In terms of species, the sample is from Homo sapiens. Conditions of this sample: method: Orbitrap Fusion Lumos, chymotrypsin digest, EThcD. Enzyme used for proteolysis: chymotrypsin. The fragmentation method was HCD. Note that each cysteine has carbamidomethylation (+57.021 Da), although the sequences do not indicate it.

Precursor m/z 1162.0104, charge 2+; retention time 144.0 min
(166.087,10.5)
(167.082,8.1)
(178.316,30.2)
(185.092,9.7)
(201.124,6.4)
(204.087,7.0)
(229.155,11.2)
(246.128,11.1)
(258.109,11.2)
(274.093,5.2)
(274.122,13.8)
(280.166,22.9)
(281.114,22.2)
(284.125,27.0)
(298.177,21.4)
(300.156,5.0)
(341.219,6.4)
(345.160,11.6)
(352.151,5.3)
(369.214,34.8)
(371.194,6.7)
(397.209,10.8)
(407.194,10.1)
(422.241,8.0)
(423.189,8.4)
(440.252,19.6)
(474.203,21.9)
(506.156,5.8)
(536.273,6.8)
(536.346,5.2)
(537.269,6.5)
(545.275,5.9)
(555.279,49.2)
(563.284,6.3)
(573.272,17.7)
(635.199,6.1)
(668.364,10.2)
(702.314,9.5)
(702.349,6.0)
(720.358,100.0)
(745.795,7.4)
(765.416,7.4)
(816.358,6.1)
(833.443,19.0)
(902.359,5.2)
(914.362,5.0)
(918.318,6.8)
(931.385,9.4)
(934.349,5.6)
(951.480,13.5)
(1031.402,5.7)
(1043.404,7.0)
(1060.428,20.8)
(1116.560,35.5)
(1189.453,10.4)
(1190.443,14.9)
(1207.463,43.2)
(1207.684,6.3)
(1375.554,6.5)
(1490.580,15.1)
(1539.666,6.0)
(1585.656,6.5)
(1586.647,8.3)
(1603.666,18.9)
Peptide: CIAEVENDEM[+15.9949]PADLPSLAADF
Conf.: near certain
Modifications: oxidation on M10
Calculated mass: 2322.0032 Da
Precursor mass error: +1.3 ppm
Bond coverage: 17 of 20
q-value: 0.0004
Protein: Albumin (ALB, P02768)
Position in protein: 313-333
Precursor neutral mass: 2322.006 Da
Peptide ends: one end was not made by the enzyme
Residues the ladder does not order: C1-I2, P11-A12, P15-S16
Interpreted peaks:
- 166.087: y1
- 281.114: y2
- 352.151: y3
- 423.189: y4
- 536.273: y5
- 720.358: y7
- 833.443: y8
- 1116.560: y11
- 274.122: b2
- 345.160: b3
- 474.203: b4
- 573.272: b5
- 702.314: b6
- 816.358: b7
- 931.385: b8
- 1060.428: b9
- 1207.463: b10
- 1375.554: b12
- 1490.580: b13
- 1603.666: b14
- 702.349: y7-H2O
- 914.362: b8-NH3
- 1043.404: b9-NH3
- 1189.453: b10-H2O
- 1190.443: b10-NH3
- 1539.666: b14-CH4SO
- 1585.656: b14-H2O
- 1586.647: b14-NH3
- 246.128: a2
- 545.275: a5
- 167.082: int PS-H2O
- 185.092: int PS
- 201.124: int SL
- 258.109: int AAD
- 280.166: int LPS-H2O
- 284.125: int PAD
- 298.177: int LPS
- 300.156: int AEV
- 369.214: int PSLA
- 371.194: int LAAD
- 397.209: int PADL
- 440.252: int PSLAA
- 506.156: int NDEM[+15.9949]
- 555.279: int PSLAAD